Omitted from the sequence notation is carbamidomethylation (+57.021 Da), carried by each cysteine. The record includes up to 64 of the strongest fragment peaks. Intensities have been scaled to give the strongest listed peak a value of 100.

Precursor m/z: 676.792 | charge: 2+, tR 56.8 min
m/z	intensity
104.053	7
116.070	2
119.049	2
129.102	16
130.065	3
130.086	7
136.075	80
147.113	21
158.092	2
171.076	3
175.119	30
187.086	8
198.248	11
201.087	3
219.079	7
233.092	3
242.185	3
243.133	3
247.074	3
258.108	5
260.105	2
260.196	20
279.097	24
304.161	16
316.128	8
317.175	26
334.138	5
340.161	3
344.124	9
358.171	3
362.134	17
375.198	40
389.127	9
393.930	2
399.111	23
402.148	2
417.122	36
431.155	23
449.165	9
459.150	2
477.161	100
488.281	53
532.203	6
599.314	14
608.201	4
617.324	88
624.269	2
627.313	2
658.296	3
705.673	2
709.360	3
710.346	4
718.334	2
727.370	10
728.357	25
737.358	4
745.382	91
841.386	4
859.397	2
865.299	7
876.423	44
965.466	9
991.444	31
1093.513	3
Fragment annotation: {"immonium M": 104.053, "immonium Y": 136.075, "y1-NH3": 158.092, "a2": 171.076, "y1": 175.119, "internal AE": 201.087, "internal DM-CO": 219.079, "internal EL": 243.133, "internal DM": 247.074, "internal QE": 258.108, "internal MQ": 260.105, "internal YD": 279.097, "y2": 304.161, "a3": 334.138, "b3-H2O": 344.124, "y3-NH3": 358.171, "b3": 362.134, "y3": 375.198, "a4": 449.165, "b4-H2O": 459.150, "b4": 477.161, "y4": 488.281, "y5-H2O": 599.314, "b5": 608.201, "y5": 617.324, "y6-H2O": 727.370, "y6-NH3": 728.357, "y6": 745.382, "y7-NH3": 859.397, "b7": 865.299, "y7": 876.423, "y8": 991.444}
Sequence: [Gln->pyro-Glu]-QSYDMQELAER (confidence 99%)
Modifications: cyclisation to pyroglutamate on the N-terminus | Theoretical neutral mass: 1351.5714 Da | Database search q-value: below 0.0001 | Stretches of unproven order: Q1-Y3

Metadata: Organism: Schistosoma mansoni. Sample details: material: esophageal fragment of adult worm; time: adult, 45 days after mouse infection. The protease here was trypsin. The experiment used Q Exactive HF as its mass spectrometer.